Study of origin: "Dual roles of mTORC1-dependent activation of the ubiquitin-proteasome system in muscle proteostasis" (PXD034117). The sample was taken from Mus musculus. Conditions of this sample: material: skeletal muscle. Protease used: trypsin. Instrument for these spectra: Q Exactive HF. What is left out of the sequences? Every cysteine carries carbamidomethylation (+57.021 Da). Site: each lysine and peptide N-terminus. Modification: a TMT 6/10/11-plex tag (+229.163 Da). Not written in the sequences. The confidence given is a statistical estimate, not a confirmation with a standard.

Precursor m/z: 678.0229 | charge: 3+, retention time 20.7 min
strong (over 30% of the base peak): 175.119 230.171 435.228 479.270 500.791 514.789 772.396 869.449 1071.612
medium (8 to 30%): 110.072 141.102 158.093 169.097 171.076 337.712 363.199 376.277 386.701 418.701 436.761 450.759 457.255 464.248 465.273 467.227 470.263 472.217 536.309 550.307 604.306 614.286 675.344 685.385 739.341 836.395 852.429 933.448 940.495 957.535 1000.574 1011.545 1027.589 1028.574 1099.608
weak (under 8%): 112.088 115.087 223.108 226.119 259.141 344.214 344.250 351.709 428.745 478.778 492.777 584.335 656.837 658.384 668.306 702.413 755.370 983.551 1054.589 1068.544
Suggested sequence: RNTTPTGAAPPAGM(ox)TSTR
Confidence: confident, 98%
PTMs: oxidation on M14
Molecular formula: C80[13C]4H143N26[15N]O29S
Precursor error: +4.8 ppm
From protein: Microtubule-associated protein 4 (Map4, P27546)
Protein positions: 844-861
Organism: Mus musculus
Observed mass: 2031.047 Da
Annotation:
- imm R-NH3, 112.088
- y_1-NH3, 158.093
- y_1, 175.119
- internal PAG, 226.119
- intact tag, 230.171
- y_2-NH3, 259.141
- b_4^2, 351.709
- y_3, 363.199
- y_8-CH4SO^2, 386.701
- y_8^2, 418.701
- y_9-CH4SO^2, 435.228
- b_6^2, 450.759
- y_4, 464.248
- y_9^2, 467.227
- b_7-H2O^2, 470.263
- b_7^2, 479.270
- b_8^2, 514.789
- b_9^2, 550.307
- b_3-NH3, 584.335
- y_6-CH4SO, 604.306
- y_6, 668.306
- y_7-CH4SO, 675.344
- b_4-NH3, 685.385
- b_4, 702.413
- y_7, 739.341
- y_8-CH4SO, 772.396
- y_8, 836.395
- y_9-CH4SO, 869.449
- y_9, 933.448
- b_7, 957.535
- a_8, 1000.574
- b_8-NH3, 1011.545
- b_8, 1028.574
- y_12-CH4SO, 1068.544
- a_9, 1071.612
- b_9, 1099.608